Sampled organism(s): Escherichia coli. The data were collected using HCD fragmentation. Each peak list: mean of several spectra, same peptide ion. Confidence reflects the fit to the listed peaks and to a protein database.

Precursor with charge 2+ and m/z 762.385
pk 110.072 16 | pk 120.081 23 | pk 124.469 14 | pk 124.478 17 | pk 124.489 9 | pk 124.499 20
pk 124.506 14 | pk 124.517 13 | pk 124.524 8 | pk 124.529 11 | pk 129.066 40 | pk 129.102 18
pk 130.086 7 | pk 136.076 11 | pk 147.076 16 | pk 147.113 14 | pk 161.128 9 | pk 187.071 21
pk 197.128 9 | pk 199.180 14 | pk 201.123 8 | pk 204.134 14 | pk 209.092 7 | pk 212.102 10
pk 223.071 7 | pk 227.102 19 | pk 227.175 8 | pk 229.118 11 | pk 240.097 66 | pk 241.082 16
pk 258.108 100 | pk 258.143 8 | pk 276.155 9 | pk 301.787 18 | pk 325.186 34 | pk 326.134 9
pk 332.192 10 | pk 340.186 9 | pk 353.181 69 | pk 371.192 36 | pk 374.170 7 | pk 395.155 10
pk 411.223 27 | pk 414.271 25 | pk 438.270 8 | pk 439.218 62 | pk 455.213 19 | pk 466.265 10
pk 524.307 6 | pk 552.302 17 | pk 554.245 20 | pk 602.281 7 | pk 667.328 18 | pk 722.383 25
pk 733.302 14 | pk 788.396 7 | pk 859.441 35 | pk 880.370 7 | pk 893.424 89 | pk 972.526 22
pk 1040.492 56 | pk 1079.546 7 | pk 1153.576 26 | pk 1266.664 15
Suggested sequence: EQIIFPEIDYD(+14.02)K
ID confidence: firm, 99%
Modifications: methylation on D11
Formula: C71H106N14O23
Calculated monoisotopic mass: 1522.7555 Da
Share of listed intensity explained: 59%
Bonds covered: 9 of 11
Stretches of unproven order: E1-Q2, P6-E7
Identified fragments:
pk 110.072 16 <n/a> | pk 120.081 23 <imm. F> | pk 124.469 14 <n/a> | pk 124.478 17 <n/a> | pk 124.489 9 <n/a> | pk 124.499 20 <n/a>
pk 124.506 14 <n/a> | pk 124.517 13 <n/a> | pk 124.524 8 <n/a> | pk 124.529 11 <n/a> | pk 129.066 40 <n/a> | pk 129.102 18 <y1-18>
pk 130.086 7 <y1-17> | pk 136.076 11 <imm. Y> | pk 147.076 16 <n/a> | pk 147.113 14 <y1> | pk 161.128 9 <n/a> | pk 187.071 21 <n/a>
pk 197.128 9 <n/a> | pk 199.180 14 <internal-II-28> | pk 201.123 8 <internal-ID-28> | pk 204.134 14 <n/a> | pk 209.092 7 <internal-PE-18> | pk 212.102 10 <n/a>
pk 223.071 7 <n/a> | pk 227.102 19 <internal-PE> | pk 227.175 8 <internal-II> | pk 229.118 11 <internal-ID> | pk 240.097 66 <b2-18> | pk 241.082 16 <b2-17>
pk 258.108 100 <b2> | pk 258.143 8 <y2-18> | pk 276.155 9 <y2> | pk 301.787 18 <n/a> | pk 325.186 34 <n/a> | pk 326.134 9 <n/a>
pk 332.192 10 <n/a> | pk 340.186 9 <internal-PEI> | pk 353.181 69 <b3-18> | pk 371.192 36 <b3> | pk 374.170 7 <internal-FPE> | pk 395.155 10 <n/a>
pk 411.223 27 <n/a> | pk 414.271 25 <n/a> | pk 438.270 8 <n/a> | pk 439.218 62 <y3> | pk 455.213 19 <internal-PEID> | pk 466.265 10 <b4-18>
pk 524.307 6 <n/a> | pk 552.302 17 <n/a> | pk 554.245 20 <y4> | pk 602.281 7 <n/a> | pk 667.328 18 <y5> | pk 722.383 25 <n/a>
pk 733.302 14 <n/a> | pk 788.396 7 <n/a> | pk 859.441 35 <n/a> | pk 880.370 7 <n/a> | pk 893.424 89 <y7> | pk 972.526 22 <n/a>
pk 1040.492 56 <y8> | pk 1079.546 7 <n/a> | pk 1153.576 26 <y9> | pk 1266.664 15 <y10>